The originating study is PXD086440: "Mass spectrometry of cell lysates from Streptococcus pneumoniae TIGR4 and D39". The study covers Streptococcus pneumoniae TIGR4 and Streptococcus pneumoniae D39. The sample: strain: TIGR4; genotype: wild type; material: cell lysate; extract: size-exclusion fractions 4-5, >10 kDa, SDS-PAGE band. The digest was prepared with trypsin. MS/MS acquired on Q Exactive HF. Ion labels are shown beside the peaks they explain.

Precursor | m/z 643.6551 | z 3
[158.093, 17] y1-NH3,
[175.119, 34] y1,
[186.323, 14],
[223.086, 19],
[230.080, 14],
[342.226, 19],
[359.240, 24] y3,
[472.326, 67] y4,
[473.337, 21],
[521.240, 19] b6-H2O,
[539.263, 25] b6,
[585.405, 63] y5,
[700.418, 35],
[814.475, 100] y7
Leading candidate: AGHTTAM[Oxidation]TGDGVNDILALR (prob. 90%)
PTMs: oxidation on M7 | Molecular formula: C79H133N25O29S | Calculated monoisotopic mass: 1927.9422 Da | Organism: Streptococcus pneumoniae | Precursor neutral mass: 1927.943 Da | Order not shown by the fragments: A1-A6, M7-V12, N13-D14, A17-L18